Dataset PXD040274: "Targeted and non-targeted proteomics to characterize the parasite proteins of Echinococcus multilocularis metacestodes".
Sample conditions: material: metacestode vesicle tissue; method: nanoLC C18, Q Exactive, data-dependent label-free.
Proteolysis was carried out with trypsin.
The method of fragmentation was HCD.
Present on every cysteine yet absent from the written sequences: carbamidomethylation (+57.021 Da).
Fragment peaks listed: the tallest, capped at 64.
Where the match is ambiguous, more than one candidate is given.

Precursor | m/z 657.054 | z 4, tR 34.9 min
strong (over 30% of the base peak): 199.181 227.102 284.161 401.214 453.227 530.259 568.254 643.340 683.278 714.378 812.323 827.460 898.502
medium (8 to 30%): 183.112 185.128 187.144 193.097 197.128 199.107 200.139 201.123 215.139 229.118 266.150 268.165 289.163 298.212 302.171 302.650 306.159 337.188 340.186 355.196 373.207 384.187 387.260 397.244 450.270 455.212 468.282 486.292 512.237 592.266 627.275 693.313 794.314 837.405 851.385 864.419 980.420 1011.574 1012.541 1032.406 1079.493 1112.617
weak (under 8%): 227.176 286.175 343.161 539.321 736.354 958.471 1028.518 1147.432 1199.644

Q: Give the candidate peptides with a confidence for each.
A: LLQDHEQFKPEIDGYEDDFMR [99%]

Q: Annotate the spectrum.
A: 306.159 is y2, 453.227 is y3, 568.254 is y4, 683.278 is y5, 812.323 is y6, 1032.406 is y8, 1147.432 is y9, 227.176 is b2, 736.354 is b6, 864.419 is b7, 794.314 is y6-H2O, 199.181 is a2, 337.188 is internal KPE-H2O, 340.186 is internal PEI, 355.196 is internal KPE, 455.212 is internal PEID, 468.282 is internal KPEI, 512.237 is internal PEIDG
Likely co-fragmented peptide: LSTIALALEPER, 2+, precursor 656.88. Ions: 201.123 is b2, 302.171 is b3, 401.214 is y3, 486.292 is b5, 530.259 is y4, 643.340 is y5, 714.378 is y6, 827.460 is y7, 898.502 is y8